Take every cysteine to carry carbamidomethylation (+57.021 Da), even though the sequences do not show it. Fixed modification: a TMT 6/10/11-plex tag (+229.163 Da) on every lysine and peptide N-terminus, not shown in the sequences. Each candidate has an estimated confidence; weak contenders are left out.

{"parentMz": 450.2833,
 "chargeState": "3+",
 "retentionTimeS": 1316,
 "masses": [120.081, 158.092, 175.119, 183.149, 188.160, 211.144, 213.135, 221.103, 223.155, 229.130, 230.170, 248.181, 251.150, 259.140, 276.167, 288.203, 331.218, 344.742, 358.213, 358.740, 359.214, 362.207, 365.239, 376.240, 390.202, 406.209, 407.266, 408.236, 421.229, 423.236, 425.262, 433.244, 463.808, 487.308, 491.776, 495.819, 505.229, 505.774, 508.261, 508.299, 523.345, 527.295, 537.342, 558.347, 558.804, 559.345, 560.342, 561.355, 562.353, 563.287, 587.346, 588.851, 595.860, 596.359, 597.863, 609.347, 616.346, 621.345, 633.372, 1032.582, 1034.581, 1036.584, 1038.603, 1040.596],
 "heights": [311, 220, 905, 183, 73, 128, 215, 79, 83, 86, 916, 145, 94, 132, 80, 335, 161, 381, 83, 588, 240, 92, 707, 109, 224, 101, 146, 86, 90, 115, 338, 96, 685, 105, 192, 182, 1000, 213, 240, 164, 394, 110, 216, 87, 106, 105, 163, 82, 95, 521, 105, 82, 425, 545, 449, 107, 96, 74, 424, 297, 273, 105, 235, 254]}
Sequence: EKPLFTR (confidence 0.99)
PTMs: only the fixed ones
Molecular formula: C57[13C]8H107N13[15N]2O15
Mass error: +0.0 ppm
Explained intensity: 37%
Protein match: Membrane-associated guanylate kinase, WW and PDZ domain-containing protein 2 (Magi2, O88382)
Residues: 409-415
Observed mass: 1347.828 Da
Peak labels: F immonium = 120.081, y1-NH3 = 158.092, y1 = 175.119, intact tag = 230.170, y2-NH3 = 259.140, y2 = 276.167, a1 = 331.218, PLF internal = 358.213, b2++ = 358.740, b1 = 359.214, LFT internal = 362.207, y3-NH3 = 406.209, b3++ = 407.266, y3 = 423.236, b4++ = 463.808, y6-NH3++ = 487.308, y6++ = 495.819, b5++ = 537.342, y5-NH3 = 616.346, y5 = 633.372

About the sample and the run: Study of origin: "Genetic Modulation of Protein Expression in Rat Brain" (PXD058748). organism=Rattus norvegicus. Sample conditions: material: whole brain. The protease here was trypsin. Fragmentation: HCD; instrument: Orbitrap Fusion.